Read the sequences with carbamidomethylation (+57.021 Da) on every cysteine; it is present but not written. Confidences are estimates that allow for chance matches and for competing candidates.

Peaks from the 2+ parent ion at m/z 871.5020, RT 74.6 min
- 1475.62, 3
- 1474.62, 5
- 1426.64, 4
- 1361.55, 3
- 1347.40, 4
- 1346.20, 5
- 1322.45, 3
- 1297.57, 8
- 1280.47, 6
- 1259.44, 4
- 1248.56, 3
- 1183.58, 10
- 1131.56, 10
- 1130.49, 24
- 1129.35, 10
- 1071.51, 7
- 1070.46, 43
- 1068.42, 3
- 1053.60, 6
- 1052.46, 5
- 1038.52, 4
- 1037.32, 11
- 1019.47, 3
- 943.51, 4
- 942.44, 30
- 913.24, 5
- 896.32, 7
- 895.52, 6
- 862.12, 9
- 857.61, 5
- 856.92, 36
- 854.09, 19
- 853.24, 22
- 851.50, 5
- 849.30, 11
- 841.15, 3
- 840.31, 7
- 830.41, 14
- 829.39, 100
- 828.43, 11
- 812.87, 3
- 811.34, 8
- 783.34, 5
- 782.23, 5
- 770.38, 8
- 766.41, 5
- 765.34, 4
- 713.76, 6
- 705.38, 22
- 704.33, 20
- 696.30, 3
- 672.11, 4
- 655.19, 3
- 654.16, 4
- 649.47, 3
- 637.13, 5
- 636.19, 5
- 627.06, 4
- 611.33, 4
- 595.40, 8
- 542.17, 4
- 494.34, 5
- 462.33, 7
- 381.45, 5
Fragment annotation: 494.34 y_4; 595.40 y_5 +T; 829.39 y_7 +PH; 942.44 y_8 +L; 1070.46 y_9 +Q; 1183.58 y_10 +I; 1297.57 y_11 +N; 1426.64 y_12 +E; 713.76 y_12++; 770.38 y_13++ +I; 913.24 b_8; 1248.56 b_11 +PHT; 1361.55 b_12 +L; 1474.62 b_13 +L; 811.34 y_7-H2O; 1052.46 y_9-H2O; 542.17 b_5-NH3; 654.16 b_6-H2O; 782.23 b_7-H2O; 783.34 b_7-NH3; 896.32 b_8-NH3; 1129.35 b_10-H2O; 1130.49 b_10-NH3; 862.12 precursor-H2O++; 830.41 y_7 iso1; 943.51 y_8 iso1; 1071.51 y_9 iso1; 1131.56 b_10-NH3 iso1; 1475.62 b_13 iso1
Assignment: TTIENIQLPHTLLSR(+6.02), probability 99%
Molecular formula: C70[13C]6H130N22O24
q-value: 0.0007
Measured neutral mass: 1740.989 Da
Residues the ladder does not order: P9-H10, S14-R15

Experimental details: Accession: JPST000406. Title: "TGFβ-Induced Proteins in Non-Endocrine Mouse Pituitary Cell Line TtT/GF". Derived from Mus musculus. Experimental condition: strain: TtT/GF; material: cultured cells; silac mix: vehicle (light) and SB431542 TGFβ receptor I inhibitor (heavy); fraction: fraction 14. enzyme=trypsin. Instrument used: LTQ Orbitrap. Expect fragment mass errors of up to 0.5 m/z.